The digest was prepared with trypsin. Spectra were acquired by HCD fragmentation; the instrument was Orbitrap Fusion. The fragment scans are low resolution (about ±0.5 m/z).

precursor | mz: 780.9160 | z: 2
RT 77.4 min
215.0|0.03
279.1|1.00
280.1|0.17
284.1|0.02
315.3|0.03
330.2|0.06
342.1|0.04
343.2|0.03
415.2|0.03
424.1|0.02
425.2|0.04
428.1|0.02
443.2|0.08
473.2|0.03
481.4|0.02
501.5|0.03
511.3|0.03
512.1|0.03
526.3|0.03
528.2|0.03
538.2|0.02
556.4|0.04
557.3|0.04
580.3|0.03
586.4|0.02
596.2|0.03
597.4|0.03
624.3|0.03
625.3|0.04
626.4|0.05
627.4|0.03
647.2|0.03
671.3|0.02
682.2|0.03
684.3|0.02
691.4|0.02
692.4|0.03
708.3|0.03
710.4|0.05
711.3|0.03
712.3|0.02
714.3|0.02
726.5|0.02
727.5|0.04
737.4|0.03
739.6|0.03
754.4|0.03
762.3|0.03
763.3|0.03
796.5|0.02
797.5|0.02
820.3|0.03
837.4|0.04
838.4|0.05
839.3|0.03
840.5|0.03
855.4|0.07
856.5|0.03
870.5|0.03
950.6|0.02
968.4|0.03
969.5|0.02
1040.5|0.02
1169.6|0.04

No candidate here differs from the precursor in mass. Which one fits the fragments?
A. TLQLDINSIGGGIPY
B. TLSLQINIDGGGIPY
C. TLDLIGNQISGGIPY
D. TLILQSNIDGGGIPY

(C)
Matched b and y ions: 6 for A, 4 for B, 9 for C and 3 for D.

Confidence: firm, 99%
Fragment matches:
279.1  y2
443.2  b4
855.4  b8
330.2  b3
838.4  b8-NH3
710.4  b7-NH3
727.5  b7
556.4  b5
837.4  b8-H2O
1169.6  b12
425.2  b4-H2O
856.5  b8+i
839.3  b8-NH3+i
415.2  a4
215.0  b2
538.2  b5-H2O